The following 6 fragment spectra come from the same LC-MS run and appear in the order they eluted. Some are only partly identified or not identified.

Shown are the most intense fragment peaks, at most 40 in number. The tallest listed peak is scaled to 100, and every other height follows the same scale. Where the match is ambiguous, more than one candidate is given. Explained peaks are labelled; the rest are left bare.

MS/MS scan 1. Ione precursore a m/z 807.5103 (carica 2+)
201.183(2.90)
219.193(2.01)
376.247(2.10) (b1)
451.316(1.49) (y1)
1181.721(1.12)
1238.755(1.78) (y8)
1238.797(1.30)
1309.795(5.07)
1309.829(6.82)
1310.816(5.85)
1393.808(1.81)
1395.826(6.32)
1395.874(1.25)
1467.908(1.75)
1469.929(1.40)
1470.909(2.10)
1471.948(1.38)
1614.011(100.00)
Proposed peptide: [+304.2054]-ASRSRITSK[+304.2054] - 0.60

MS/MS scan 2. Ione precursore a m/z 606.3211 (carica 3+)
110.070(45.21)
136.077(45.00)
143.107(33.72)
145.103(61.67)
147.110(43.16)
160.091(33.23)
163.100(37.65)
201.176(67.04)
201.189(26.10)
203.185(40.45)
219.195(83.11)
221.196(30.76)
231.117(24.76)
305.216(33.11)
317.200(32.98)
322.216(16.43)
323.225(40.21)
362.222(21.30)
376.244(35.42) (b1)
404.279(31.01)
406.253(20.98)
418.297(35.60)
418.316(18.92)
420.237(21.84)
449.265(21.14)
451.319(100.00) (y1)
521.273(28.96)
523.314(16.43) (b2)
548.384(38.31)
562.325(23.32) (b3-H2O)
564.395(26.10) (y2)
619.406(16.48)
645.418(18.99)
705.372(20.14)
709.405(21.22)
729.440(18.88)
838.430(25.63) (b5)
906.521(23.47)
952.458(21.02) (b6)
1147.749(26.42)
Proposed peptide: [+304.2054]-AFGEENEATIK[+304.2054] - 0.80

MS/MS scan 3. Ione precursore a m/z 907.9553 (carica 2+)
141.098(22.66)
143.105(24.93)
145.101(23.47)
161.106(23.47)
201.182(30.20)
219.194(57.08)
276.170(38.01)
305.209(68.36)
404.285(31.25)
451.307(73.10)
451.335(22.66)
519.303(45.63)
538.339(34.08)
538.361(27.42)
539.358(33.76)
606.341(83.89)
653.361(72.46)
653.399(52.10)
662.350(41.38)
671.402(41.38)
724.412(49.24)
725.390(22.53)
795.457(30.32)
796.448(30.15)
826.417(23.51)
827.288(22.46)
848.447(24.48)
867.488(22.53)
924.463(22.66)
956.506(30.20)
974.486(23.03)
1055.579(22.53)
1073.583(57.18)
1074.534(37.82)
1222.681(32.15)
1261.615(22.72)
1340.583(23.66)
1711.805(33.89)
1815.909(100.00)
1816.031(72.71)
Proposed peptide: no peptide assigned

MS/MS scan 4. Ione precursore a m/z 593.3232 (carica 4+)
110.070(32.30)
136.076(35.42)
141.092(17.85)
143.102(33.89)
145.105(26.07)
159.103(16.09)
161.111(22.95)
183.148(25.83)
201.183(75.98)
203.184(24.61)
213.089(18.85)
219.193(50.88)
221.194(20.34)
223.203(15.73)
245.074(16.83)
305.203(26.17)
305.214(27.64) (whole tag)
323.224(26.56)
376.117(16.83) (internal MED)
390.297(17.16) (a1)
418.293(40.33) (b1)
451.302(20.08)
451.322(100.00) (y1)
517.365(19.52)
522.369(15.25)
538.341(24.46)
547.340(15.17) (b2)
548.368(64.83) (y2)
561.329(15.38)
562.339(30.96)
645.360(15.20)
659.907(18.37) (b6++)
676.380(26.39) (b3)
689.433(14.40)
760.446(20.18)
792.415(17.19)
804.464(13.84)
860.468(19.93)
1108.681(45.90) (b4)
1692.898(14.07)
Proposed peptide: [+304.2054]-LEEK[+304.2054]PIMEDEPK[+304.2054] - 0.95
Share of listed intensity explained: 34%
Residues whose order the peaks leave open: P5-I6, M7-E10

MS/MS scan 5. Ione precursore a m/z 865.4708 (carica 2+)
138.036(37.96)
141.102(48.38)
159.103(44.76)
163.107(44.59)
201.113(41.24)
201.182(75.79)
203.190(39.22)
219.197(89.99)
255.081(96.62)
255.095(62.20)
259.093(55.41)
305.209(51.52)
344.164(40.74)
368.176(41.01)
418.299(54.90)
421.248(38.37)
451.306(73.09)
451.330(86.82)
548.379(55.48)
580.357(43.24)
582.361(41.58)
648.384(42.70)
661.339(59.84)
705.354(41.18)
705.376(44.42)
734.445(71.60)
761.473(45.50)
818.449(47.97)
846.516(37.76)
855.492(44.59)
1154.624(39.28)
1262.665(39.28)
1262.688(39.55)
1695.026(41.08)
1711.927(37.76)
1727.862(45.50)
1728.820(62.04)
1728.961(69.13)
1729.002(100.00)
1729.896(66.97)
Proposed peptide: unidentified

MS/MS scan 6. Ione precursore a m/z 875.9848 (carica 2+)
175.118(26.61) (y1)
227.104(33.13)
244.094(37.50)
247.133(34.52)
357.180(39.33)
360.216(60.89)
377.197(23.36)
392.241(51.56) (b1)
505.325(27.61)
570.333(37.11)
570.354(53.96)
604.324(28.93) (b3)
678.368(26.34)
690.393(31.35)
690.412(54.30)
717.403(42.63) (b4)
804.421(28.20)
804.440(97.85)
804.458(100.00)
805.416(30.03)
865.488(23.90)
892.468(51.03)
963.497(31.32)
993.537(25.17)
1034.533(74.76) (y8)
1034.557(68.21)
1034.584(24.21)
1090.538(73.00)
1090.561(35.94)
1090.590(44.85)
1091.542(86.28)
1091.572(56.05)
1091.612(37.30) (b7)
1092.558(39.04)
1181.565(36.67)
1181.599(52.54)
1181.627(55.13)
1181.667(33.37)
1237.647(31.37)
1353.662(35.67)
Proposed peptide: [+304.2054]-SDPLQVFNHPHR - 0.25; alternatively [+304.2054]-ASRFYYVSQIGR - 0.20

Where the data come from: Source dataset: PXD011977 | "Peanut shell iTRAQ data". Sample: Arachis hypogaea. The digest was prepared with trypsin. The experiment used TripleTOF 5600 as its mass spectrometer.